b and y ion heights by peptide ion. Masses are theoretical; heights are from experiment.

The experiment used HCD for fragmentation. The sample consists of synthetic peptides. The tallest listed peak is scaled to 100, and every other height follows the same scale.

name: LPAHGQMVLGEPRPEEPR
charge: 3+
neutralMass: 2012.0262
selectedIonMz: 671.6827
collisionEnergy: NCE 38
mz: [175.12,211.14,272.17,282.18,401.21,419.24,440.74,590.31,627.31,639.84,705.36,769.39,797.90,834.43,866.43,880.46,901.95]
intensity: [32,12,100,2,3,3,46,7,15,3,8,12,67,3,13,8,17]
annotation: ["y1","b2","y2","b3","y3","b4","y7²⁺","y10²⁺","y5","y11²⁺","y12²⁺","y13²⁺","y14²⁺","b8","y15²⁺","y7","y16²⁺"]

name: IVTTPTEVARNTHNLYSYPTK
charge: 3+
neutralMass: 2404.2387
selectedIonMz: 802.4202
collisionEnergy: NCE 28
mz: [147.11,213.16,248.16,314.21,345.21,415.26,508.28,595.31,710.88,742.40,758.37,782.90,832.43,871.46,896.95,947.48,985.50,996.00,1046.53,1079.55,1097.05,1146.58]
intensity: [2,33,1,8,12,1,1,3,4,2,4,1,4,3,3,5,8,75,22,3,100,12]
annotation: ["y1","b2","y2","b3","y3","b4","y4","y5","b13²⁺","b7","y6","y13²⁺","y14²⁺","y7","y15²⁺","y16²⁺","y8","y17²⁺","y18²⁺","b19²⁺","y19²⁺","y20²⁺"]

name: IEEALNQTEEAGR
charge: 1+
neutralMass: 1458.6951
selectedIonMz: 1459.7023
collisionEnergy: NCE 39
mz: [175.12,232.14,243.13,303.18,372.18,432.22,443.21,556.30,561.26,662.31,790.37,904.41,1017.50,1088.53,1217.58]
intensity: [79,21,98,100,81,64,98,13,15,26,17,14,11,46,31]
annotation: ["y1","y2","b2","y3","b3","y4","b4","b5","y5","y6","y7","y8","y9","y10","y11"]

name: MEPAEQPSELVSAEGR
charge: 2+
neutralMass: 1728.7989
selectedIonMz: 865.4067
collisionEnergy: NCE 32
mz: [175.12,232.14,261.09,358.14,361.18,429.18,432.22,519.25,522.77,558.22,586.80,618.32,651.32,686.28,686.84,731.40,735.37,799.89,860.45,947.48,999.41,1044.53,1112.49,1172.59,1211.56,1301.63,1372.67,1469.72]
intensity: [2,7,11,2,3,3,3,14,5,4,1,8,1,4,1,8,31,1,3,6,1,100,1,15,1,10,5,10]
annotation: ["y1","y2","b2","b3","y3","b4","y4","y5","y10²⁺","b5","y11²⁺","y6","y12²⁺","b6","y13²⁺","y7","y14²⁺","y15²⁺","y8","y9","b9","y10","b10","y11","b11","y12","y13","y14"]

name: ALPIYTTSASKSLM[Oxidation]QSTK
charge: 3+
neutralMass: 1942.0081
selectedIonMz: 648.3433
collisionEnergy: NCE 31
mz: [147.11,185.13,248.16,282.18,335.19,463.25,513.27,548.79,592.30,610.29,610.83,642.83,693.35,723.37,774.88,810.40,831.42,848.43,879.95,938.50,1025.53,1096.57,1183.60,1284.65,1385.69]
intensity: [7,14,5,2,6,2,4,2,7,4,1,17,25,4,100,15,28,11,34,5,9,4,6,2,2]
annotation: ["y1","b2","y2","b3","y3","y4","y9²⁺","y10²⁺","y11²⁺","y5","b12²⁺","y12²⁺","y13²⁺","y6","y14²⁺","y7","y15²⁺","b16²⁺","y16²⁺","y8","y9","y10","y11","y12","y13"]

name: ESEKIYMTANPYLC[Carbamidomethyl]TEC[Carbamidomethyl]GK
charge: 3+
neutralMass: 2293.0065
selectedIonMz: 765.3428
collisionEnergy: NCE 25
mz: [147.11,204.13,364.16,434.19,474.22,491.73,493.21,527.25,564.25,584.27,587.30,594.26,621.27,632.80,750.37,754.29,867.37,881.41,982.46,1030.43,1053.49,1127.49,1167.54,1241.53]
intensity: [6,5,9,4,4,4,6,3,100,9,7,14,8,5,13,44,48,9,9,15,17,49,27,6]
annotation: ["y1","y2","y3","y7²⁺","b4","b8²⁺","y4","b9²⁺","y9²⁺","b10²⁺","b5","y5","y10²⁺","b11²⁺","b6","y6","y7","b7","b8","y8","b9","y9","b10","y10"]

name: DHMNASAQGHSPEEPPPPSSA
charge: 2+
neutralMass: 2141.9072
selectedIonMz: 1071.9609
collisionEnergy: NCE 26
mz: [253.09,361.17,384.13,458.22,498.18,555.28,569.21,652.33,656.25,727.28,746.30,781.37,794.83,843.35,855.34,891.88,912.36,983.92,1007.47,1014.45,1027.44,1049.42,1094.50,1136.45,1288.58,1362.55,1491.59,1574.71,1588.64,1645.75,1685.70,1759.79]
intensity: [7,4,4,35,4,38,5,100,3,2,3,2,12,16,6,13,3,4,9,3,4,10,3,14,5,6,54,3,11,2,7,2]
annotation: ["b2","y4","b3","y5","b4","y6","b5","y7","b6","b7","b14²⁺","y8","b15²⁺","b16²⁺","b8","b17²⁺","b9","b19²⁺","y10","y20²⁺","b20²⁺","b10","y11","b11","y13","b13","b14","y16","b15","y17","b16","y18"]

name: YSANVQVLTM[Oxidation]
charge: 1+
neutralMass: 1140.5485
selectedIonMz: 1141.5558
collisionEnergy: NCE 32
mz: [166.05,251.10,267.10,322.14,380.18,436.18,479.25,535.25,607.31,663.31,762.38,875.46,976.51]
intensity: [36,18,90,6,47,61,19,100,19,59,40,12,4]
annotation: ["y1","b2","y2","b3","y3","b4","y4","b5","y5","b6","b7","b8","b9"]

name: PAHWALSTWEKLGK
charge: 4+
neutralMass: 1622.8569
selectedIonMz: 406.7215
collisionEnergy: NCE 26
mz: [147.11,153.58,169.10,204.13,223.16,246.62,254.15,282.14,287.68,306.16,316.84,317.22,338.68,354.54,380.72,382.20,431.25,432.72,440.24,445.31,474.76,485.93,492.24,509.61,525.76,531.30,563.27,566.82,574.36,590.28,659.86,676.36,760.44,763.39,861.48,864.44,948.51,1050.52]
intensity: [12,7,2,29,7,52,1,65,4,72,2,39,16,7,24,11,36,7,11,36,100,7,20,43,3,82,51,37,50,2,8,14,36,8,16,7,19,3]
annotation: ["y1","b3²⁺","b2","y2","y4²⁺","b4²⁺","y6³⁺","b5²⁺","y5²⁺","b3","y8³⁺","y3","b6²⁺","y9³⁺","y6²⁺","b7²⁺","y7²⁺","b8²⁺","y11³⁺","y4","y8²⁺","y12³⁺","b4","y13³⁺","b9²⁺","y9²⁺","b5","y10²⁺","y5","b10²⁺","y11²⁺","b6","y6","b7","y7","b8","y8","b9"]